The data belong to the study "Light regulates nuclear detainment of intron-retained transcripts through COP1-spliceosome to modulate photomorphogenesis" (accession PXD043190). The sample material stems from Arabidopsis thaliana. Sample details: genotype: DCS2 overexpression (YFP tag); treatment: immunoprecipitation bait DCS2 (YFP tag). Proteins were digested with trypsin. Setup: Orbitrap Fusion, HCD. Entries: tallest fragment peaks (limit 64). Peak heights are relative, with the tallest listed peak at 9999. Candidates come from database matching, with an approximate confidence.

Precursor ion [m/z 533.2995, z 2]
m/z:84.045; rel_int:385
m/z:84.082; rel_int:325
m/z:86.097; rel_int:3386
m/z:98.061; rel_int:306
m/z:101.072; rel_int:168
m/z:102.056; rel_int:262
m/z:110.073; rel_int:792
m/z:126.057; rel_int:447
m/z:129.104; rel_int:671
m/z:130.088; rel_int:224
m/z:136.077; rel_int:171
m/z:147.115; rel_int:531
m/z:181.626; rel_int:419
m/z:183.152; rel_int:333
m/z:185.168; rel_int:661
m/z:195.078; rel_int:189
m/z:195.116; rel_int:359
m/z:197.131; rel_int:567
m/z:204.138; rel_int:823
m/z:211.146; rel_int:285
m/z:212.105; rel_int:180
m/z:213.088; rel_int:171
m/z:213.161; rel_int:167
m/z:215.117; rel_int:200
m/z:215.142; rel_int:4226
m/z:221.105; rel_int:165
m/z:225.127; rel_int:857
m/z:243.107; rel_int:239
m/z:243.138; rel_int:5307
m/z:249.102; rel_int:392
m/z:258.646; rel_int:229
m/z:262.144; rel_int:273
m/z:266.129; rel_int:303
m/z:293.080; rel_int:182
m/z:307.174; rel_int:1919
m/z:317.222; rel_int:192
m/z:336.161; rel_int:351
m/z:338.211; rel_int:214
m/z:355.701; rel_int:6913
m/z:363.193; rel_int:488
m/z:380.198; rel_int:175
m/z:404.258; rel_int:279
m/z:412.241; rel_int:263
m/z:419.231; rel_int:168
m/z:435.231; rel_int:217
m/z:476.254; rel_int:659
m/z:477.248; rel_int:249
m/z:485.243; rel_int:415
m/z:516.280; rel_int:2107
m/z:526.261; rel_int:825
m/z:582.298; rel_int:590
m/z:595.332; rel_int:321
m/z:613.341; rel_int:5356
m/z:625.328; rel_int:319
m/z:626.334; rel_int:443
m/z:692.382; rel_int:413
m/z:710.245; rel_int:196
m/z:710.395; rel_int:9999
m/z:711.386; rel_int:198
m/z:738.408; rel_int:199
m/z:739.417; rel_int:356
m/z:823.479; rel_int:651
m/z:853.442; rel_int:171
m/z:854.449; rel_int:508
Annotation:
- imm. E-18, 84.045
- imm. K-17, 84.082
- imm. L/I, 86.097
- imm. Q, 101.072
- a1, 102.056
- y1-18, 129.104
- y1-17, 130.088
- y1, 147.115
- int. LP-28, 183.152
- int. PP, 195.116
- int. LP, 211.146
- a2, 215.142
- b2-18, 225.127
- b2, 243.138
- y5^2, 258.646
- y6^2, 307.174
- b3-18, 338.211
- y7^2, 355.701
- int. PPGQ, 380.198
- y8^2, 412.241
- y4, 419.231
- y5, 516.280
- y6-18, 595.332
- y6, 613.341
- y7-18, 692.382
- y7, 710.395
- y8, 823.479
Possible sequences: {"ELLPPPGQSK": "99%"}
Modified residues: none; Chemical formula: C48H80N12O15; Calculated mass: 1064.5866 Da; Error: -2.0 ppm; Explained intensity: 78%; Peptide ends: one end was not made by the enzyme; Residues whose order the peaks leave open: E1-L2, G7-S9